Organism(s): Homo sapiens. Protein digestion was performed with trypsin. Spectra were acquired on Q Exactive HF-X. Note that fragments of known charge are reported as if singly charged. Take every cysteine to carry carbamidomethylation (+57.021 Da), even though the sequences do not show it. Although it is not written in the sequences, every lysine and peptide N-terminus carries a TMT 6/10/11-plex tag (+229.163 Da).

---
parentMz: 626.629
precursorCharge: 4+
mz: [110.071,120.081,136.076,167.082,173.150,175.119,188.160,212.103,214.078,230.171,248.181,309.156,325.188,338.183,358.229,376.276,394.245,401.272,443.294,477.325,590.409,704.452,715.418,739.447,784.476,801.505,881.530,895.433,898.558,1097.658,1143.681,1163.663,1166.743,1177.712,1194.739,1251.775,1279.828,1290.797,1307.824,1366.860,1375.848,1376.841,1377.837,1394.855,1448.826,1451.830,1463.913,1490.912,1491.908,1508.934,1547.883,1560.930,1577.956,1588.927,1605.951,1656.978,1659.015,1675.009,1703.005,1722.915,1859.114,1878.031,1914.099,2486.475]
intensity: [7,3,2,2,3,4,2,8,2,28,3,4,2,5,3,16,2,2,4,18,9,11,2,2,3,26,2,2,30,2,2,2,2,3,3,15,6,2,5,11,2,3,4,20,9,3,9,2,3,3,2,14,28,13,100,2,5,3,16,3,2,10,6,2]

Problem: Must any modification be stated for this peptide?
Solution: No modifications to list.

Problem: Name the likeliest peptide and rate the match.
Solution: GRPPAEKLSPNPPNLTK (confidence 99%)

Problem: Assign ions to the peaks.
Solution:
| m/z | ion |
|---|---|
| 212.103 | internal-PN |
| 230.171 | whole tag |
| 309.156 | internal-PNP |
| 325.188 | internal-PNL |
| 376.276 | y1 |
| 443.294 | b2 |
| 477.325 | y2 |
| 590.409 | y3 |
| 704.452 | y4 |
| 784.476 | y5-NH3 |
| 801.505 | y5 |
| 881.530 | y6-NH3 |
| 898.558 | y6 |
| 1166.743 | a7 |
| 1177.712 | b7-NH3 |
| 1194.739 | b7 |
| 1279.828 | a8 |
| 1290.797 | b8-NH3 |
| 1307.824 | b8 |
| 1366.860 | a9 |
| 1376.841 | b9-H2O |
| 1377.837 | b9-NH3 |
| 1394.855 | b9 |
| 1463.913 | a10 |
| 1491.908 | b10 |
| 1577.956 | a11 |
| 1588.927 | b11-NH3 |
| 1605.951 | b11 |
| 1675.009 | a12 |
| 1703.005 | b12 |
| 1914.099 | b14 |

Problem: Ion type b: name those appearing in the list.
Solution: b2, b7, b8, b9, b10, b11, b12 and b14.

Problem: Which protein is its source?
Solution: SWI/SNF-related matrix-associated actin-dependent regulator of chromatin subfamily A member 4 (SMARCA4, P51532), residues 1444 to 1460.

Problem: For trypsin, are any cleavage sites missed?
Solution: Yes: after K7 (1 in all).